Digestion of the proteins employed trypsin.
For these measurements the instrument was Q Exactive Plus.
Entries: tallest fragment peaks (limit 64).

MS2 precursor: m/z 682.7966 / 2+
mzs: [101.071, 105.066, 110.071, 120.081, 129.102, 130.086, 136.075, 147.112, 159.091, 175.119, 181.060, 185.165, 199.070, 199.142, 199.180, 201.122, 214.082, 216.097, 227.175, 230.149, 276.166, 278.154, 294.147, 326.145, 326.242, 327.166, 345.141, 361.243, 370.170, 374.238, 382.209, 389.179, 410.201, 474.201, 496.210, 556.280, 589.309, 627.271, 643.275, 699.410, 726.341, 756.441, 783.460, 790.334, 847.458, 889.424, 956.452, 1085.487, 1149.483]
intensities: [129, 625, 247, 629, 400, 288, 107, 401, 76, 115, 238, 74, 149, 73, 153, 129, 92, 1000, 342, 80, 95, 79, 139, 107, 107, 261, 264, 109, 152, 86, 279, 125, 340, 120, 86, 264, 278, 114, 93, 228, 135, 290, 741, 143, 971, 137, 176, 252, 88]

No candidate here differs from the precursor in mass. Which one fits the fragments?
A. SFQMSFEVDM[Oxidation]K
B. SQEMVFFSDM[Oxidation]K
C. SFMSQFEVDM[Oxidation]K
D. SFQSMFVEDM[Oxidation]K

Option B. Tally of matched b and y ions: 2 for A, 9 for B, 2 for C and 2 for D.

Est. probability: 99%
Assignments:
216.097 → b2
120.081 → immonium F
147.112 → y1
129.102 → y1-H2O
130.086 → y1-NH3
345.141 → b3
1085.487 → y9-CH4SO
956.452 → y8-CH4SO
199.070 → b2-NH3
790.334 → y6
294.147 → y2
889.424 → y7
726.341 → y6-CH4SO
101.071 → immonium Q
643.275 → y5
1149.483 → y9
496.210 → y4
230.149 → y2-CH4SO